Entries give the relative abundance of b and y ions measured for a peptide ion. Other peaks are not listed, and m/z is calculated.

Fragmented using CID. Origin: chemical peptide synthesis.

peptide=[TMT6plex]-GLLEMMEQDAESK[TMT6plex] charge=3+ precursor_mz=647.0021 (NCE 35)
376.276/89% (y1)
400.276/5% (b2)
453.740/11% (y6++)
463.308/100% (y2)
513.360/21% (b3)
518.261/11% (y7++)
583.782/11% (y8++)
592.350/63% (y3)
663.387/16% (y4)
773.443/32% (b5)
778.414/11% (y5)
904.483/42% (b6)
906.473/11% (y6)
1033.526/26% (b7)
1161.584/5% (b8)
1276.611/5% (b9)

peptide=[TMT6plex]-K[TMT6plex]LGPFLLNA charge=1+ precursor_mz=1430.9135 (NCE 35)
587.428/64% (b1)
674.387/3% (y6)
700.512/48% (b2)
731.409/1% (y7)
757.534/31% (b3)
844.493/4% (y8)
854.586/2% (b4)
1001.655/42% (b5)
1114.739/91% (b6)
1227.823/100% (b7)
1341.866/87% (b8)

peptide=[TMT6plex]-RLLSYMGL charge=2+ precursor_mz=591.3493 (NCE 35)
189.123/10% (y2)
320.164/8% (y3)
350.239/12% (b4++)
386.271/8% (b1)
431.771/43% (b5++)
483.227/58% (y4)
497.291/100% (b6++)
499.355/5% (b2)
525.802/86% (b7++)
570.259/5% (y5)
612.439/11% (b3)
683.343/6% (y6)
699.471/9% (b4)
796.427/1% (y7)
862.535/34% (b5)
993.575/25% (b6)
1050.597/10% (b7)

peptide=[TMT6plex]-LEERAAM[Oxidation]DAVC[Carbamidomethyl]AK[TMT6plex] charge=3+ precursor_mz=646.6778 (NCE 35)
376.276/11% (y1)
447.313/22% (y2)
472.297/22% (b2)
581.292/100% (b8++)
607.344/44% (y3)
616.811/22% (b9++)
666.345/11% (b10++)
706.412/11% (y4)
733.868/22% (y11++)
777.449/89% (y5)
892.476/44% (y6)

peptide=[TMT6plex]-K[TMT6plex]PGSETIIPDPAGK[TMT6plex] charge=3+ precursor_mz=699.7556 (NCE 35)
301.197/7% (y4++)
376.276/1% (y1)
407.237/5% (y6++)
414.771/1% (b4++)
433.297/3% (y2)
463.779/2% (y7++)
479.292/2% (b5++)
504.334/2% (y3)
529.816/8% (b6++)
586.358/42% (b7++)
587.428/9% (b1)
601.387/34% (y4)
635.366/5% (y10++)
642.900/100% (b8++)
678.882/11% (y11++)
684.481/2% (b2)
691.426/3% (b9++)
716.414/1% (y5)
748.940/32% (b10++)
755.919/4% (y13++)
813.467/38% (y6)
926.551/4% (y7)
1171.709/3% (b7)
1284.793/7% (b8)

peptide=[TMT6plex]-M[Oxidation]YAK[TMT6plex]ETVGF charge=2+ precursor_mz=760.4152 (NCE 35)
377.206/10% (b1)
423.224/2% (y4)
484.786/6% (b4++)
490.784/1% (y7++)
540.269/5% (b2)
549.307/28% (b5++)
599.831/50% (b6++)
611.306/4% (b3)
649.365/100% (b7++)
677.876/26% (b8++)
909.524/10% (y6)
968.564/2% (b4)
980.561/12% (y7)
1097.607/2% (b5)
1143.625/22% (y8)
1198.654/1% (b6)
1297.723/6% (b7)

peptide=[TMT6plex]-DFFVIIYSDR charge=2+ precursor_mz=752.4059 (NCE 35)
290.146/2% (y2)
345.197/43% (b1)
377.178/15% (y3)
433.243/4% (y7++)
492.266/32% (b2)
506.777/2% (y8++)
540.241/21% (y4)
639.334/79% (b3)
653.325/28% (y5)
738.402/70% (b4)
766.409/32% (y6)
851.486/100% (b5)
865.478/34% (y7)
964.570/70% (b6)
1012.546/40% (y8)
1127.634/30% (b7)
1159.615/49% (y9)
1214.666/4% (b8)
1329.693/47% (b9)

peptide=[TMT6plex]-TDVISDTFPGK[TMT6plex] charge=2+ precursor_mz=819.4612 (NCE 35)
331.218/6% (b1)
376.276/17% (y1)
433.297/6% (y2)
446.245/61% (b2)
447.250/10% (y6++)
530.350/100% (y3)
545.313/37% (b3)
658.397/37% (b4)
677.418/22% (y4)
745.429/11% (b5)
778.466/85% (y5)
860.456/89% (b6)
893.493/15% (y6)
961.504/20% (b7)
980.525/47% (y7)
1093.609/27% (y8)
1108.572/33% (b8)
1192.677/31% (y9)
1205.625/2% (b9)
1262.647/6% (b10)
1307.704/7% (y10)

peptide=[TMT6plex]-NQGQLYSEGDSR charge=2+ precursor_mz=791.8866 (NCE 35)
262.151/49% (y2)
344.213/5% (b1)
434.199/9% (y4)
472.272/6% (b2)
529.293/3% (b3)
563.242/2% (y5)
650.274/7% (y6)
657.352/11% (b4)
770.436/16% (b5)
813.337/7% (y7)
926.421/5% (y8)
933.499/17% (b6)
1020.531/6% (b7)
1054.480/2% (y9)
1111.501/8% (y10)
1149.574/19% (b8)
1206.595/2% (b9)
1239.560/4% (y11)
1321.622/100% (b10)
1408.654/3% (b11)

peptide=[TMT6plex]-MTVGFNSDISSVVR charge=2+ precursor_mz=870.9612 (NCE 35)
274.187/2% (y2)
361.211/16% (b1)
373.256/2% (y3)
460.288/2% (y4)
462.258/23% (b2)
547.320/6% (y5)
561.327/23% (b3)
562.291/4% (y10++)
618.348/19% (b4)
660.404/100% (y6)
765.417/21% (b5)
775.431/6% (y7)
879.460/8% (b6)
966.492/5% (b7)
976.506/15% (y9)
1081.519/98% (b8)
1123.574/14% (y10)
1180.596/54% (y11)
1194.603/10% (b9)
1279.664/22% (y12)
1281.635/6% (b10)
1368.667/3% (b11)
1380.712/33% (y13)
1467.735/4% (b12)
1566.803/10% (b13)

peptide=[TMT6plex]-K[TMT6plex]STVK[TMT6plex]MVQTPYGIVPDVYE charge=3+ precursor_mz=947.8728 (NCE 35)
587.428/1% (b1)
622.272/13% (y5)
721.340/3% (y6)
731.475/2% (b7++)
795.504/4% (b8++)
846.028/6% (b9++)
874.576/6% (b4)
894.555/1% (b10++)
976.086/4% (b11++)
1004.597/5% (b12++)
1061.139/26% (b13++)
1110.673/100% (b14++)
1151.562/1% (y10)
1216.713/4% (b16++)
1266.247/9% (b17++)

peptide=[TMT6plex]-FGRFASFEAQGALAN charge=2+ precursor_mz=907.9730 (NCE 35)
377.239/2% (b1)
573.299/2% (y6)
586.309/4% (b8++)
590.361/2% (b3)
621.827/3% (b9++)
644.336/2% (y7)
685.856/18% (b10++)
691.347/1% (y13++)
714.367/29% (b11++)
719.857/2% (y14++)
737.430/4% (b4)
749.886/94% (b12++)
773.379/2% (y8)
806.428/100% (b13++)
808.467/9% (b5)
841.946/100% (b14++)
895.499/1% (b6)
1042.567/5% (b7)
1171.610/10% (b8)
1225.585/1% (y12)
1242.647/6% (b9)
1370.705/5% (b10)
1427.727/1% (b11)
1438.707/1% (y14)
1498.764/3% (b12)

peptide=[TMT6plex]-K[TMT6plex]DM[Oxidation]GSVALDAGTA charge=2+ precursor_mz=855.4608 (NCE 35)
547.272/9% (y6)
582.328/16% (b7++)
587.428/8% (b1)
638.870/15% (b8++)
696.384/91% (b9++)
702.455/16% (b2)
717.378/6% (y8)
731.902/28% (b10++)
760.413/23% (b11++)
804.410/4% (y9)
810.937/100% (b12++)
861.431/4% (y10)
1008.467/2% (y11)
1092.612/4% (b6)
1163.649/6% (b7)
1276.734/2% (b8)
1462.798/1% (b10)